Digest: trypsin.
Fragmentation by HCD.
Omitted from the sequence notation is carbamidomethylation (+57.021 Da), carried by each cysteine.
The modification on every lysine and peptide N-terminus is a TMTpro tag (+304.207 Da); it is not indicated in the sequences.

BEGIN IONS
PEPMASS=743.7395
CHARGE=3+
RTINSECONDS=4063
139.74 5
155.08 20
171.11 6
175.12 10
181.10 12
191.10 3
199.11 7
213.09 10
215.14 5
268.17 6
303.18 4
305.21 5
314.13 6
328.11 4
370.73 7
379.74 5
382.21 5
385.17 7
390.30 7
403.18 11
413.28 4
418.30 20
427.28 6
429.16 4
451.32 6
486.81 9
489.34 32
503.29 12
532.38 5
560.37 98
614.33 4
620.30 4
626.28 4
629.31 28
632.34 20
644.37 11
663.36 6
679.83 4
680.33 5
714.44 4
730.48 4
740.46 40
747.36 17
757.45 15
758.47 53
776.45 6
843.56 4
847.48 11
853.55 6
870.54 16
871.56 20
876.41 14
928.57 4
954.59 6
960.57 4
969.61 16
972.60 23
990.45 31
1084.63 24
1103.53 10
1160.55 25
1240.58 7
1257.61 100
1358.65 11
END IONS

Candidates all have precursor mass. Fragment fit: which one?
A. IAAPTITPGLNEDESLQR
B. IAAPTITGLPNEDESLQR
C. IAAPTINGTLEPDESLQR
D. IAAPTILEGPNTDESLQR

Choice A (IAAPTITPGLNEDESLQR). Matched b and y ions by option: 19 for A, 17 for B, 12 for C and 12 for D.

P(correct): 0.99
Explained peaks: {"int(PG)": 155.08, "int(GL)": 171.11, "y(1)": 175.12, "int(PT-H2O)": 181.10, "int(PT)": 199.11, "int(TI)": 215.14, "int(PGL)": 268.17, "y(2)": 303.18, "intact tag": 305.21, "int(PGLN)": 382.21, "a(1)": 390.30, "b(1)": 418.30, "b(2)": 489.34, "y(4)": 503.29, "a(3)": 532.38, "b(3)": 560.37, "y(5)-H2O": 614.33, "y(11)-H2O++": 620.30, "int(PGLNED)": 626.28, "y(11)++": 629.31, "y(5)": 632.34, "y(12)++": 679.83, "y(12)++ 13C": 680.33, "a(5)": 730.48, "b(5)-H2O": 740.46, "y(6)": 747.36, "b(5)": 758.47, "a(6)": 843.56, "b(6)-H2O": 853.55, "b(6)": 871.56, "y(7)": 876.41, "b(7)-H2O": 954.59, "b(7)": 972.60, "y(8)": 990.45, "y(9)": 1103.53, "y(10)": 1160.55, "y(11)-NH3": 1240.58, "y(11)": 1257.61, "y(12)": 1358.65}